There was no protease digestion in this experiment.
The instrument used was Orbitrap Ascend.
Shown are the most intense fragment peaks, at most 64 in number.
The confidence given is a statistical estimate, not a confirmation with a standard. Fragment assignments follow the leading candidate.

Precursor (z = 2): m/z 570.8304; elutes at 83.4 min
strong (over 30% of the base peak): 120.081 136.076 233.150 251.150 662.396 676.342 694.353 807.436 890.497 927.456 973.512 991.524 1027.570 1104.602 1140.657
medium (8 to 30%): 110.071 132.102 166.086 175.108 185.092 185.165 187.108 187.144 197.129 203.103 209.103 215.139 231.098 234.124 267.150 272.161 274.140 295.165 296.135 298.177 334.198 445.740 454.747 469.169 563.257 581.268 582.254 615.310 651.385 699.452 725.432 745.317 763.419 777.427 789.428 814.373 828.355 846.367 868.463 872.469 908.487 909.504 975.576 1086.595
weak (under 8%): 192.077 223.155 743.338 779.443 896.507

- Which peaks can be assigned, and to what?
  166.086 [y1]; 662.396 [y5]; 777.427 [y6]; 1027.570 [y8]; 251.150 [b2]; 763.419 [b6]; 975.576 [b8]; 223.155 [a2]; 1140.657 [precursor]; 110.071 [immonium H]; 120.081 [immonium F]

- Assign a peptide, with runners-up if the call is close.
  LHIDQRLVF
P(correct): 99%

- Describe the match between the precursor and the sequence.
  m/z (calc) = 570.8298; error = +1.0 ppm.

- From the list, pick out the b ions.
  b2, b6 and b8.

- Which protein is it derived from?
  GTP-binding protein 1 (GTPBP1, O00178), residues 551 to 559.